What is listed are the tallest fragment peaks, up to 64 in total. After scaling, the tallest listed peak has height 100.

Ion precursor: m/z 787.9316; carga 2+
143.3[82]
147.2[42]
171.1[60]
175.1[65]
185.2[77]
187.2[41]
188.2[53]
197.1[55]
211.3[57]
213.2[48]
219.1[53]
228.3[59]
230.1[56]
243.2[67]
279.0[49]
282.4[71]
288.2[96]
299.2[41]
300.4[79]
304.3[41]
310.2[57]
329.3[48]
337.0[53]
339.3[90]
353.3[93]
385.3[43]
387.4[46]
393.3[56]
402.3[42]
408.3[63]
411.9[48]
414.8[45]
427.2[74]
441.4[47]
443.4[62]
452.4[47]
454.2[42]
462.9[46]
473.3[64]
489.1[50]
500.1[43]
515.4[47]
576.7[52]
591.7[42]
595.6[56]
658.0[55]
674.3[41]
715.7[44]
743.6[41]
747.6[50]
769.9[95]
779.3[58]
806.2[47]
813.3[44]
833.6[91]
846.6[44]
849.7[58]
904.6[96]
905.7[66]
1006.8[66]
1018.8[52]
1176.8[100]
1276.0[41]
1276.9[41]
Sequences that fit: {"AVGTAYDKVIGLDPR": "fairly high"}
Elemental formula: C70H115N19O22 | Monoisotopic mass: 1573.8464 Da | Precursor mass error: +1.4 ppm | Source protein: UDP-N-acetylglucosamine--N-acetylmuramyl-(pentapeptide) pyrophosphoryl-undecaprenol N-acetylglucosamine transferase (murG, Q9RWP0) | Position in protein: 140-154 | Precursor neutral mass: 1573.849 Da | Residues the ladder does not order: A1-V2, A5-I10, G11-L12, D13-P14
Fragment annotation:
mz,ion
143.3,a(2)
175.1,y(1)
171.1,b(2)
228.3,b(3)
779.3,p-H2O++
1018.8,b(10)
329.3,b(4)
387.4,y(3)

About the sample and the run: Digestion: trypsin. Fragmented by HCD. The fragment scans are low resolution (about ±0.5 m/z).